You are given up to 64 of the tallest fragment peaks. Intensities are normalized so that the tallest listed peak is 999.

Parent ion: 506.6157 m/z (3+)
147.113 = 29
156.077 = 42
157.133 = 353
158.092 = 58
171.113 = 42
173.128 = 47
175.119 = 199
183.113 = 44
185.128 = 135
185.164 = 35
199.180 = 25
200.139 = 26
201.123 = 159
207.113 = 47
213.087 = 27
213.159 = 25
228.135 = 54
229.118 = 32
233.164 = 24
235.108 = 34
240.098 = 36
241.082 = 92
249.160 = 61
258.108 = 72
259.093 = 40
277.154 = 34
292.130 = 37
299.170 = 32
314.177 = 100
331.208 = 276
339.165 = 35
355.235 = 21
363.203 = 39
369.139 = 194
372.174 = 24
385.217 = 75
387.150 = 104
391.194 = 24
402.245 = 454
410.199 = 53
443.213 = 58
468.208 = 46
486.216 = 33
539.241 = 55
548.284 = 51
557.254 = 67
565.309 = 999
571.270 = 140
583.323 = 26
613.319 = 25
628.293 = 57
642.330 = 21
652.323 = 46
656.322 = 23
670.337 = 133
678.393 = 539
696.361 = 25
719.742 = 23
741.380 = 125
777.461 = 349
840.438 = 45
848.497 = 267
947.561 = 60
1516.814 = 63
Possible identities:
1) IEEAVNAFKELVR, 0.90
Intensity explained: 6%; Bonds covered: 4 of 12; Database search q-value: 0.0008; Protein match: Aspartyl/asparaginyl beta-hydroxylase (ASPH, Q12797); Stretches of unproven order: I1-E3, V5-N6, A7-V12
Interpreted peaks: y_1 at 175.119 | b_3 at 372.174 | b_4 at 443.213 | b_6 at 656.322 | y_1-NH3 at 158.092

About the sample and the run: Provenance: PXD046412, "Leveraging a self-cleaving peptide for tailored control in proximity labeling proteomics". The sample material stems from Homo sapiens. The sample was digested using trypsin. Instrument = Q Exactive HF. Fragments with a clear isotope pattern were recalculated as singly charged ions.